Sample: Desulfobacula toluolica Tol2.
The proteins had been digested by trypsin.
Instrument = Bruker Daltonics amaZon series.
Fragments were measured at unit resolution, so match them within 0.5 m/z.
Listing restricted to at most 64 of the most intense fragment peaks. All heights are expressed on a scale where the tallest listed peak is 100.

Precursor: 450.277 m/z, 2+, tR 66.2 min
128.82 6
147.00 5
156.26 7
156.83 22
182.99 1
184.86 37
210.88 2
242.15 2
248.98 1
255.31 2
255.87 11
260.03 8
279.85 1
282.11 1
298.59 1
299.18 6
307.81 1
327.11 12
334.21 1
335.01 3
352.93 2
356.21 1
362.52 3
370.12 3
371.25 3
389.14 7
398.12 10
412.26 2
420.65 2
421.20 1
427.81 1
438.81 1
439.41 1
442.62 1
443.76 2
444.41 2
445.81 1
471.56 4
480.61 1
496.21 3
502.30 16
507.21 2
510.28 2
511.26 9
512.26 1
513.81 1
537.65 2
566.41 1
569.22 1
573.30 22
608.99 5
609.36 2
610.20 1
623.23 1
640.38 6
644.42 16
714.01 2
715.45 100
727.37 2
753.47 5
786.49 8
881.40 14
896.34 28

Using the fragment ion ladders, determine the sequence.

The precursor has m/z 450.277 and charge 2+, which gives a neutral mass of 898.539 Da.

Series: y; read from: C-terminus; start: water plus a proton (19.018):
y1 147.00: +127.98 = K/Q
y2 260.03: +113.03 = L/I
y3 389.14: +129.11 = E
y4 502.30: +113.16 = L/I
y5 573.30: +71.00 = A
y6 644.42: +71.12 = A
y7 715.45: +71.03 = A
y8 786.49: +71.04 = A
Delta (MH+ - last y): 113.06 = L/I

Take a proton (1.007) as the start and read the b series from the N-terminus:
b2 184.86: +183.85 = maybe A + L/I, or P + S; order not shown
b3 255.87: +71.01 = A
b4 327.11: +71.24 = A
b5 398.12: +71.01 = A
b6 511.26: +113.14 = L/I
b7 640.38: +129.12 = E
b8 753.47: +113.09 = L/I
The last b ion falls 128.07 short of MH+ minus water, which corresponds to K/Q

Record: peptide LAAAALELK, matched; mass 898.549 Da, calculated. The masses do not tell L from I or K from Q, so that choice is not read from the ladders.

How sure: almost certain, 99%
Identified fragments: 147.00 = y1, 260.03 = y2, 389.14 = y3, 502.30 = y4, 573.30 = y5, 644.42 = y6, 715.45 = y7, 786.49 = y8, 184.86 = b2, 255.87 = b3, 327.11 = b4, 398.12 = b5, 511.26 = b6, 640.38 = b7, 753.47 = b8, 242.15 = y2-H2O, 371.25 = y3-H2O, 156.83 = a2, 299.18 = a4, 370.12 = a5, 512.26 = b6 M+1